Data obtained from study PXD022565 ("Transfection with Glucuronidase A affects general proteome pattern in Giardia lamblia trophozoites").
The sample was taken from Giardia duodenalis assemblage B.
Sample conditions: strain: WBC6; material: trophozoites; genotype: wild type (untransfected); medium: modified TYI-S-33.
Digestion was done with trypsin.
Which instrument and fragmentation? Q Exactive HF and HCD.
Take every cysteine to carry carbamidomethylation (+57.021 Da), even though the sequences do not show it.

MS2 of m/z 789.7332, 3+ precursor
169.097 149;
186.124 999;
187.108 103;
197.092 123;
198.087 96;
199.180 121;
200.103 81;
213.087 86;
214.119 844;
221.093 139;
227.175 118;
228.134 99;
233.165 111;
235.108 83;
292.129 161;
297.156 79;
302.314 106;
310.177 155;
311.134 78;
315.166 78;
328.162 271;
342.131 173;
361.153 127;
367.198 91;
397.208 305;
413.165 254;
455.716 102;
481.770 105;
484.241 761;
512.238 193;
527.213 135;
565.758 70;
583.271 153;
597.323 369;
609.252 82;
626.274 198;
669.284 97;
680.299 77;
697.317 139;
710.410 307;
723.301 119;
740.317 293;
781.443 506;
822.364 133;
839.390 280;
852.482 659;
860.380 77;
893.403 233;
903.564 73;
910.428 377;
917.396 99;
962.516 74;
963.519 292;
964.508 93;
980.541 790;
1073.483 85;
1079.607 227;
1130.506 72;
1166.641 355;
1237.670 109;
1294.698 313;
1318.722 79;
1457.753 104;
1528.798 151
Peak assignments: 310.177 y2 | 397.208 y3 | 484.241 y4 | 597.323 y5 | 710.410 y6 | 781.443 y7 | 852.482 y8 | 980.541 y9 | 1079.607 y10 | 1166.641 y11 | 1237.670 y12 | 1294.698 y13 | 1457.753 y14 | 1528.798 y15 | 214.119 b2 | 328.162 b3 | 669.284 b6 | 740.317 b7 | 839.390 b8 | 910.428 b9 | 1073.483 b10 | 1130.506 b11 | 963.519 y9-NH3 | 481.770 y9-H2O^2 | 197.092 b2-NH3 | 311.134 b3-NH3 | 723.301 b7-NH3 | 822.364 b8-NH3 | 893.403 b9-NH3 | 186.124 a2 | 169.097 internal SV-H2O | 187.108 internal SV | 199.180 internal LL-CO | 200.103 internal QA | 213.087 internal PD | 221.093 internal YG | 227.175 internal LL | 228.134 internal VQ | 235.108 internal AY | 292.129 internal AYG | 297.156 internal SVQ-H2O | 315.166 internal SVQ | 342.131 internal PDE | 413.165 internal PDEA | 512.238 internal PDEAV | 583.271 internal PDEAVA
Candidate: NVNPDEAVAYGASVQAALLSSYK, probability 0.99
Observed mass: 2366.178 Da